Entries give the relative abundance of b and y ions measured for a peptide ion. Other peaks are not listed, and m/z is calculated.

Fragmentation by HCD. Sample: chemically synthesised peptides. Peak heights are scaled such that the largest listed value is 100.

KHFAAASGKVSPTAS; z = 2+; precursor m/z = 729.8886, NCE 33
1193.616=65 (y13)
1084.590=31 (b11)
1046.548=45 (y12)
997.558=12 (b10)
975.511=31 (y11)
904.473=27 (y10)
898.489=8 (b9)
833.436=23 (y9)
770.394=6 (b8)
746.404=16 (y8)
713.373=9 (b7)
689.383=5 (y7)
677.367=27 (b14^2)
665.841=100 (y14^2)
641.849=10 (b13^2)
626.341=17 (b6)
555.304=23 (b5)
542.799=8 (b11^2)
484.267=15 (b4)
462.219=23 (y5)
413.230=33 (b3)
375.187=57 (y4)
278.135=7 (y3)
266.161=58 (b2)
177.087=5 (y2)

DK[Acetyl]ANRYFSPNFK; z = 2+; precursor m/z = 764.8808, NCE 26
1382.649=25 (b11)
1243.622=9 (y10)
1235.580=46 (b10)
1172.585=7 (y9)
1024.485=100 (b8)
937.453=42 (b7)
902.441=7 (y7)
790.384=8 (b6)
739.377=5 (y6)
707.367=80 (y11^2)
691.828=17 (b11^2)
627.321=6 (b5)
622.315=7 (y10^2)
618.294=18 (b10^2)
592.309=23 (y5)
561.272=2 (b9^2)
512.746=7 (b8^2)
505.277=60 (y4)
408.224=6 (y3)
357.177=7 (b3)
294.181=33 (y2)
286.140=15 (b2)
147.113=19 (y1)

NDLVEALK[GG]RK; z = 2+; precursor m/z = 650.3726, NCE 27
1153.632=5 (b9)
1070.668=10 (y8)
997.531=3 (b8)
957.584=61 (y7)
858.516=100 (y6)
755.393=2 (b7)
729.473=37 (y5)
658.436=20 (y4)
593.351=27 (y9^2)
577.320=4 (b9^2)
571.272=7 (b5)
545.352=15 (y3)
535.838=69 (y8^2)
479.296=19 (y7^2)
442.230=22 (b4)
429.761=6 (y6^2)
365.240=2 (y5^2)
343.161=85 (b3)
303.214=9 (y2)
230.077=37 (b2)
147.113=4 (y1)

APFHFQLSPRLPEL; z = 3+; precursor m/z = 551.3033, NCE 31
1199.678=6 (y10)
1052.610=3 (y9)
928.468=4 (b8)
924.551=11 (y8)
841.436=15 (b7)
811.467=31 (y7)
790.933=14 (y13^2)
760.904=74 (b13^2)
742.406=9 (y12^2)
728.352=23 (b6)
724.435=100 (y6)
668.872=9 (y11^2)
647.856=32 (b11^2)
627.382=3 (y5)
600.293=8 (b5)
591.314=17 (b10^2)
471.281=2 (y4)
464.737=7 (b8^2)
453.224=10 (b4)
421.221=8 (b7^2)
364.679=20 (b6^2)
362.721=6 (y6^2)
358.197=8 (y3)
316.166=2 (b3)
169.097=9 (b2)
132.102=44 (y1)

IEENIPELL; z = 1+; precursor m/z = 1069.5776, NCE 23
938.483=23 (b8)
827.451=2 (y7)
825.399=8 (b7)
698.408=2 (y6)
696.356=3 (b6)
599.304=52 (b5)
584.365=4 (y5)
486.219=21 (b4)
471.281=100 (y4)
372.177=2 (b3)
243.134=1 (b2)

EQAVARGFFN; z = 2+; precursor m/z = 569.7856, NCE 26
1006.510=14 (b9)
881.463=100 (y8)
859.442=17 (b8)
810.426=44 (y7)
712.374=25 (b7)
711.357=86 (y6)
655.352=4 (b6)
640.320=15 (y5)
505.264=3 (y9^2)
503.759=2 (b9^2)
428.214=3 (b4)
405.716=2 (y7^2)
329.146=14 (b3)
280.129=28 (y2)
258.108=27 (b2)
133.061=44 (y1)

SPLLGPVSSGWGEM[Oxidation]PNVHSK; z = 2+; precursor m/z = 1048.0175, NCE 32
1684.775=8 (y16)
1627.753=3 (y15)
1431.632=12 (y13)
1344.600=10 (y12)
1267.632=3 (b13)
1257.568=11 (y11)
1200.547=3 (y10)
1014.467=21 (y9)
899.433=8 (y17^2)
842.891=20 (y16^2)
828.403=14 (y7)
814.380=13 (y15^2)
716.320=2 (y13^2)
681.368=46 (y6)
664.403=12 (b7)
584.315=3 (y5)
470.272=7 (y4)
468.282=25 (b5)
411.260=31 (b4)
371.204=40 (y3)
298.176=100 (b3)
234.145=10 (y2)
185.092=25 (b2)

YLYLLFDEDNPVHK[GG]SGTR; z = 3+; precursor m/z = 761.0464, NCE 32
1615.746=4 (y13)
1468.677=8 (y12)
1353.651=9 (y11)
1224.608=9 (y10)
1109.581=17 (y9)
1059.534=5 (y17^2)
1003.486=30 (b16^2)
1002.992=25 (y16^2)
995.538=52 (y8)
921.461=26 (y15^2)
898.485=9 (y7)
864.919=59 (y14^2)
808.377=58 (y13^2)
799.417=44 (y6)
734.842=24 (y12^2)
677.329=13 (y11^2)
662.358=34 (y5)
612.808=8 (y10^2)
555.294=11 (y9^2)
553.302=6 (b4)
498.273=16 (y8^2)
440.218=32 (b3)
420.220=27 (y4)
400.212=5 (y6^2)
333.188=7 (y3)
277.155=100 (b2)
175.119=8 (y1)

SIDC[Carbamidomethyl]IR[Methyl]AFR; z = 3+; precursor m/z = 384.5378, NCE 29
532.787=9 (y8^2)
476.245=100 (y7^2)
418.732=32 (y6^2)
393.224=4 (y3)
338.716=2 (y5^2)
322.187=1 (y2)
201.123=3 (b2)
175.119=6 (y1)

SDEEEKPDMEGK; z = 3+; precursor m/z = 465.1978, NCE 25
933.435=7 (y8)
804.392=7 (y7)
676.297=54 (y6)
653.777=69 (y11^2)
596.264=100 (y10^2)
579.244=6 (y5)
531.742=39 (y9^2)
467.221=18 (y8^2)
464.217=13 (y4)
402.700=16 (y7^2)
338.652=7 (y6^2)
332.109=5 (b3)
204.134=25 (y2)
203.066=68 (b2)
147.113=5 (y1)

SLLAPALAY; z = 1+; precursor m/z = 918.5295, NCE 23
737.456=28 (b8)
718.413=3 (y7)
666.419=33 (b7)
605.329=17 (y6)
553.334=14 (b6)
534.292=100 (y5)
482.297=3 (b5)
385.245=12 (b4)
366.202=2 (y3)
314.207=7 (b3)

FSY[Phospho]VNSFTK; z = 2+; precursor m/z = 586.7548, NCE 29
1025.434=100 (y8)
938.402=78 (y7)
778.281=5 (b6)
695.372=37 (y6)
691.249=4 (b5)
596.304=30 (y5)
577.206=8 (b4)
513.221=36 (y8^2)
482.261=16 (y4)
478.137=19 (b3)
395.229=9 (y3)
248.160=20 (y2)
235.108=24 (b2)
147.113=10 (y1)